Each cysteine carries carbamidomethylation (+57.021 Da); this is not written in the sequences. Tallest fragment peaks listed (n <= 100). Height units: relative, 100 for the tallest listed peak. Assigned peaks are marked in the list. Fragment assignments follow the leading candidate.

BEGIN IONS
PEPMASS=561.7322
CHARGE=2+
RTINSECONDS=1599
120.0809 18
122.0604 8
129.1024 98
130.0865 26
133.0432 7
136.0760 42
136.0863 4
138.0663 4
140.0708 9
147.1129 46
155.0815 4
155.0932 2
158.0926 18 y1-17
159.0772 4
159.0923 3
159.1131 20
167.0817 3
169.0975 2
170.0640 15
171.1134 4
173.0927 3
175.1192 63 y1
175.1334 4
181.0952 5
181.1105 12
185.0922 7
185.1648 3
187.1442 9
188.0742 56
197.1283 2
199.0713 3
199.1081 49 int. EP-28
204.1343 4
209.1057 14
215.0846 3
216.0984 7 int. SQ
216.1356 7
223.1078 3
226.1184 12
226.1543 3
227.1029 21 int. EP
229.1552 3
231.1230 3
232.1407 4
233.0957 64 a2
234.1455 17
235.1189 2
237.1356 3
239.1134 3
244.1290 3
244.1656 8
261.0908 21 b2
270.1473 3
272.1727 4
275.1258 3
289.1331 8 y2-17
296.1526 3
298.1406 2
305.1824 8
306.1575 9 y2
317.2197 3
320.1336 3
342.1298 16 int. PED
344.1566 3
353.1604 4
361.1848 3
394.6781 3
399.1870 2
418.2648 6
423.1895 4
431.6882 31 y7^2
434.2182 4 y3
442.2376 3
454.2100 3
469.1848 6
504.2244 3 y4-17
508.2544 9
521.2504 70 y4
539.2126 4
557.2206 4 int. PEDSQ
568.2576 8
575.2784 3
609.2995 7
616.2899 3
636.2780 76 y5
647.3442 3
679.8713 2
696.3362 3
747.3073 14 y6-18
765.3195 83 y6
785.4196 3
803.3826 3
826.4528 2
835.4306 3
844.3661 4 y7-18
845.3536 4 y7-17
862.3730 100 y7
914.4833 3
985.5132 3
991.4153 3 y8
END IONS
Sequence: MEPEDSQMR (confidence 99%)
PTMs: none
Elemental formula: C43H71N13O18S2
Theoretical neutral mass: 1121.4481 Da
Share of listed intensity explained: 51%
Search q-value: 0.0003
Precursor neutral mass: 1121.450 Da

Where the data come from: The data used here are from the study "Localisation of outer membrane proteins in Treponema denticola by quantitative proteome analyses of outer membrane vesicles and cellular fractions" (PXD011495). Taxon: Treponema denticola ATCC 35405. Cleavage enzyme: trypsin. Setup: Q Exactive, HCD.